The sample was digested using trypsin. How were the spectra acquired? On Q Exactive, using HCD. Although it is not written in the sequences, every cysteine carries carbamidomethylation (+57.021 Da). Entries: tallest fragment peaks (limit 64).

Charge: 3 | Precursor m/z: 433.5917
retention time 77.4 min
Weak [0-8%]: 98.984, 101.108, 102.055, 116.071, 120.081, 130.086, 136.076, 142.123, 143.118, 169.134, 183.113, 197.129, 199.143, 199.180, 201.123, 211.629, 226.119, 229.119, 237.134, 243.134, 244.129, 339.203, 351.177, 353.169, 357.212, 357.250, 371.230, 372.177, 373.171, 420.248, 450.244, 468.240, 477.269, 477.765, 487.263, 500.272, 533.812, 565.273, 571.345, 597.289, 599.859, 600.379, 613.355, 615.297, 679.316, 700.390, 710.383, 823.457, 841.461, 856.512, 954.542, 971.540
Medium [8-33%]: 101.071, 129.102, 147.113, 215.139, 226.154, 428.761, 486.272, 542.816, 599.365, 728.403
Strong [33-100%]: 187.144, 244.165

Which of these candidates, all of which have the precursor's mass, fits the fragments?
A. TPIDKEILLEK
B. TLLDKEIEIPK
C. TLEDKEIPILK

B, that is, TLLDKEIEIPK.

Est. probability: 99%
Fragment annotation: Imm-K at 101.108; Imm-E at 102.055; y1-H2O at 129.102; y1-NH3 at 130.086; y1 at 147.113; a2 at 187.144; b2-H2O at 197.129; internal-LD-CO at 201.123; b2 at 215.139; y2-H2O at 226.154; internal-LD at 229.119; internal-EI at 243.134; internal-DK at 244.129; y2 at 244.165; internal-LDK at 357.212; y3 at 357.250; internal-KEI at 371.230; internal-EIE at 372.177; internal-DKE at 373.171; y7-NH3++ at 420.248; y7++ at 428.761; y8-H2O++ at 477.269; y8-NH3++ at 477.765; y8++ at 486.272; internal-KEIE at 500.272; y9-H2O++ at 533.812; y9++ at 542.816; b5 at 571.345; b6 at 700.390; y7 at 856.512; y8 at 971.540